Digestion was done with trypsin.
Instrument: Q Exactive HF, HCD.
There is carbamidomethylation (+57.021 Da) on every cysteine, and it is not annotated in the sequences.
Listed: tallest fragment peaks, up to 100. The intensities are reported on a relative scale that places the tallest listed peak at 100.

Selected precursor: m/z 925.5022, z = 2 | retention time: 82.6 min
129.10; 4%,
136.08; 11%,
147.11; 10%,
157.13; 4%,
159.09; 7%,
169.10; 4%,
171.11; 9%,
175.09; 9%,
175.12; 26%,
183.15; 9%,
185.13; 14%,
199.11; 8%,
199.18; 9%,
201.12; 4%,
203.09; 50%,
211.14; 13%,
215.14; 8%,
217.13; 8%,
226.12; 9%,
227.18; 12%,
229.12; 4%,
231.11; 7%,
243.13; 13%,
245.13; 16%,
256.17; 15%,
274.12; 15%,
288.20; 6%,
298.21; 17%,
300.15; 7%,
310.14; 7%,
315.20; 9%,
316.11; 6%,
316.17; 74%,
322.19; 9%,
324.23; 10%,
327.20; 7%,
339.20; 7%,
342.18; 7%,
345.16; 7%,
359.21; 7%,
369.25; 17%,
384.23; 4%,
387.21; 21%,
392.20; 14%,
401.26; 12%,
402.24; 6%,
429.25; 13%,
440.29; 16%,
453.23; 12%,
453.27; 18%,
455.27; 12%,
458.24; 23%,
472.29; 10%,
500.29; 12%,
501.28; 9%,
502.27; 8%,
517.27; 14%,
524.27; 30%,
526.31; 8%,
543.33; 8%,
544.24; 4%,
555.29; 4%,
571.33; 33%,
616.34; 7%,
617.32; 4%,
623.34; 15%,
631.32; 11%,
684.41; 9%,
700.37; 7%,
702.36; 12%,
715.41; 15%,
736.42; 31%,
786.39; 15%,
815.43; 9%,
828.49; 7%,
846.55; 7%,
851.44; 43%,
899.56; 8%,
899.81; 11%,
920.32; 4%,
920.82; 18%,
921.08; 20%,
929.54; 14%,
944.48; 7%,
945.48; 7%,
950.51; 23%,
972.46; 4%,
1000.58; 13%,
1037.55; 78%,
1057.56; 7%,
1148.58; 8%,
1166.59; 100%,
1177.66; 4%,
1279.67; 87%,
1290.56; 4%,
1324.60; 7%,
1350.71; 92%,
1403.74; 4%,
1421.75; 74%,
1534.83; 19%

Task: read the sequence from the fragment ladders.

The precursor has m/z 925.5022 and charge 2+, which gives a neutral mass of 1848.990 Da.

Here is the y series, read from the C-terminus and starting from water plus a proton (19.018):
y1 175.12: +156.10 = R
y2 322.19: +147.07 = F
y3 453.23: +131.04 = M
y4 524.27: +71.04 = A
y5 623.34: +99.07 = V
y6 736.42: +113.08 = L/I
y7 851.44: +115.02 = D
y8 950.51: +99.07 = V
y9 1037.55: +87.04 = S
y10 1166.59: +129.04 = E
y11 1279.67: +113.08 = L/I
y12 1350.71: +71.04 = A
y13 1421.75: +71.04 = A
y14 1534.83: +113.08 = L/I
From the last y ion to the intact peptide (MH+): 315.17 = a gap (residues unknown)

For the b series, read from the N-terminus and start from a proton (1.007):
b2 203.09: +202.08 = a mass that would fit A + M, or T + T
b3 316.17: +113.08 = L/I
b4 429.25: +113.08 = L/I
b5 500.29: +71.04 = A
b6 571.33: +71.04 = A
b7 684.41: +113.08 = L/I

Combined: [gap 202.08]LLAALESVDLVAMFR. These steps give only the mass of each gap. Mass does not tell L from I, so L stands for either.

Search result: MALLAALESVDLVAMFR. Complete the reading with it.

- MA: calculated 202.078, observed 202.08
Peptide mass: 1848.984 Da (calculated).

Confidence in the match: 99%
Explained peaks: 157.13 AL-CO internal | 171.11 VA internal | 175.09 a2 | 175.12 y1 | 185.13 AL internal | 199.18 LL-CO internal | 201.12 DL-CO internal | 203.09 b2 | 215.14 LE-CO internal | 227.18 LL internal | 229.12 DL internal | 243.13 LE internal | 256.17 LAA internal | 298.21 ALL internal | 316.17 b3 | 322.19 y2 | 369.25 ALLA internal | 401.26 a4 | 429.25 b4 | 453.23 y3 | 472.29 a5 | 500.29 b5 | 524.27 y4 | 543.33 a6 | 571.33 b6 | 623.34 y5 | 684.41 b7 | 736.42 y6 | 851.44 y7 | 950.51 y8 | 1037.55 y9 | 1148.58 y10-H2O | 1166.59 y10 | 1279.67 y11 | 1350.71 y12 | 1403.74 y13-H2O | 1421.75 y13 | 1534.83 y14